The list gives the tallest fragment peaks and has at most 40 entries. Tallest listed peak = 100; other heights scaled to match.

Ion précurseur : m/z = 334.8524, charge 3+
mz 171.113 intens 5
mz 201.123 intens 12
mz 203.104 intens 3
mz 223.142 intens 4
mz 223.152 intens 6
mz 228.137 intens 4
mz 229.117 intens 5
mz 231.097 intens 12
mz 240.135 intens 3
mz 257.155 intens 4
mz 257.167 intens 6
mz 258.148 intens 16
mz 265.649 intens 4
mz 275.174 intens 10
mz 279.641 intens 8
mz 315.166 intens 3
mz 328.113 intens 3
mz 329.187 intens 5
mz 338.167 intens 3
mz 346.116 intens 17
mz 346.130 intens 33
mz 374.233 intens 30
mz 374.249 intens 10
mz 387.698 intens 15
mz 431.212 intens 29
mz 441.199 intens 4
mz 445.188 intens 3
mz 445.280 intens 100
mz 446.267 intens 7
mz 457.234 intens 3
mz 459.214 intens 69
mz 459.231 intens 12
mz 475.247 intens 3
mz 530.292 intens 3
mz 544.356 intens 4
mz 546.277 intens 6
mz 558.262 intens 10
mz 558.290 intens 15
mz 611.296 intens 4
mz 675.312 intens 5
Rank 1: TEDIVAVQK
Certainty: secure
Modifications: none; Calculated mass: 1001.5393 Da; Share of listed intensity explained: 65%; Cleavages seen: 6 of 8; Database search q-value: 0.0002; Neutral mass: 1001.535 Da; Stretches of unproven order: T1-E2, Q8-K9
Identified fragments:
445.280 y4
459.214 b4
346.130 b3
374.233 y3
258.148 y2-NH3
558.290 b5
231.097 b2
275.174 y2
329.187 precursor-NH3(3+)
171.113 internal VA
441.199 b4-H2O
544.356 y5
611.296 b6-H2O
223.142 y4(2+)
228.137 internal VQ
328.113 b3-H2O
203.104 a2
457.234 internal EDIV

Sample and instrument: This sample is of Homo sapiens origin. The digesting enzyme was trypsin. Spectra from TripleTOF 5600.